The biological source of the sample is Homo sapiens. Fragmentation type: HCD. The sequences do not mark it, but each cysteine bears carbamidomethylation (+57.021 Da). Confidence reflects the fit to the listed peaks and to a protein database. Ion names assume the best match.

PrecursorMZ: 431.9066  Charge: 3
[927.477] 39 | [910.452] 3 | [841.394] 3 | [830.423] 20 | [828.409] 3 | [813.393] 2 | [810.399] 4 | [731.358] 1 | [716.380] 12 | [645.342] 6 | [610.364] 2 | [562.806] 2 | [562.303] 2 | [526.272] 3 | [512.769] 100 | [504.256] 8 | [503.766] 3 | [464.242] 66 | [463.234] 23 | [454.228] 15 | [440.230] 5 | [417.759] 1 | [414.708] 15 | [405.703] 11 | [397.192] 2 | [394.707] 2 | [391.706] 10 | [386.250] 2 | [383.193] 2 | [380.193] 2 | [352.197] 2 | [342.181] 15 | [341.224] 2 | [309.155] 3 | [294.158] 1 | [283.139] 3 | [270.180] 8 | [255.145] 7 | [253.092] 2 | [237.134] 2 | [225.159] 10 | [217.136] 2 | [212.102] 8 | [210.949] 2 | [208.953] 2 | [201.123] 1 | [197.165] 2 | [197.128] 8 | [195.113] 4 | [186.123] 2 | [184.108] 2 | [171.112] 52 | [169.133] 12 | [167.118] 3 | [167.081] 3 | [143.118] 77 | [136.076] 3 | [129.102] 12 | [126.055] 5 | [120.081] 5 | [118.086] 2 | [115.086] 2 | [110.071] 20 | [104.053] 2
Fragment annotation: 118.086 = y1 +V; 255.145 = y2 +H; 645.342 = y5 +SRF; 716.380 = y6 +A; 830.423 = y7 +N; 927.477 = y8 +P; 464.242 = y8++; 512.769 = y9++ +P; 342.181 = y9+++; 562.303 = y10++ +V; 171.112 = b2 +GL; 270.180 = b3 +V; 237.134 = y2-H2O; 813.393 = y7-NH3; 910.452 = y8-NH3; 503.766 = y9-H2O++; 504.256 = y9-NH3++; 143.118 = a2; 167.118 = int PP-CO; 169.133 = int VP-CO; 184.108 = int PN-CO; 195.113 = int PP; 197.128 = int VP; 212.102 = int PN; 283.139 = int PNA; 309.155 = int PPN; 380.193 = int PPNA; 526.272 = int PNASR; 110.071 = immonium H; 120.081 = immonium F; 562.806 = y10++ 13C
Peptide call: GLVPPNASRFHV
Confidence: firm
Competing matches: none
Modifications: none; Molecular formula: C59H92N18O15; Share of listed intensity explained: 76%; From protein: Galectin-7 (LGALS7, P47929); Location: 24-35; Organism: Homo sapiens; Order not fixed by the main ion series: G1-L2, S8-F10